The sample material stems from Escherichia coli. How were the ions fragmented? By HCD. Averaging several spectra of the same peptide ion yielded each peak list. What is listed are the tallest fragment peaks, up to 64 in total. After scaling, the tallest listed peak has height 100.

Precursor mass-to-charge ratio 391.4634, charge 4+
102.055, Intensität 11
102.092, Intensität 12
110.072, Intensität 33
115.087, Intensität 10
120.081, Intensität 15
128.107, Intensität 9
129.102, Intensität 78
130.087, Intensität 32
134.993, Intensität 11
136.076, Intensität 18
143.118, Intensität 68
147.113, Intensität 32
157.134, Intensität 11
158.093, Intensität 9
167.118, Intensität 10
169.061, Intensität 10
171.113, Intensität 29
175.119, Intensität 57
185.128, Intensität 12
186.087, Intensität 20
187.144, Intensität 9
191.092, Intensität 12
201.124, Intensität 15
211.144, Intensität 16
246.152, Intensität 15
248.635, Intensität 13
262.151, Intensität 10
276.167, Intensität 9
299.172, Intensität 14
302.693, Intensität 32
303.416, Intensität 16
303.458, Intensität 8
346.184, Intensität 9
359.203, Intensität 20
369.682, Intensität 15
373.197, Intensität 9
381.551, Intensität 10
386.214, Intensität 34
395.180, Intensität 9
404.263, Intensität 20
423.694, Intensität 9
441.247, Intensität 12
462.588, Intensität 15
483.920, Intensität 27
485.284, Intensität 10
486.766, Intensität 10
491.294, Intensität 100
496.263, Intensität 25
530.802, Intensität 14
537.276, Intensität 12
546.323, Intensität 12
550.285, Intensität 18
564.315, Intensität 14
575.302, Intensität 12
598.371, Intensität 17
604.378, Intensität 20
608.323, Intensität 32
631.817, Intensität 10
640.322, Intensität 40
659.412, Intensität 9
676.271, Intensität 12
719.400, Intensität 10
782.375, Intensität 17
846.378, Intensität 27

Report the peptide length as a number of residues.
Residue count: 13.

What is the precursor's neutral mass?
Computed: 1561.824 Da. Method: (m/z − 1.00728) × 4.

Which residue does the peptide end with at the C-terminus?
Arginine [R].

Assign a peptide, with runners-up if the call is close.
LGLM[Oxidation]REQDISTKR
Confidence: 0.99

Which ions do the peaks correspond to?
| m/z | ion |
|---|---|
| 102.055 | imm(E) |
| 143.118 | a2 |
| 158.093 | y1-17 |
| 171.113 | b2 |
| 175.119 | y1 |
| 246.152 | y4^2 |
| 302.693 | y5^2 |
| 404.263 | y3 |
| 483.920 | y12^3 |
| 491.294 | y4 |
| 604.378 | y5 |
| 608.323 | y10-64^2 |
| 631.817 | y10-17^2 |
| 640.322 | y10^2 |
| 719.400 | y6 |

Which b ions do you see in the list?
b2.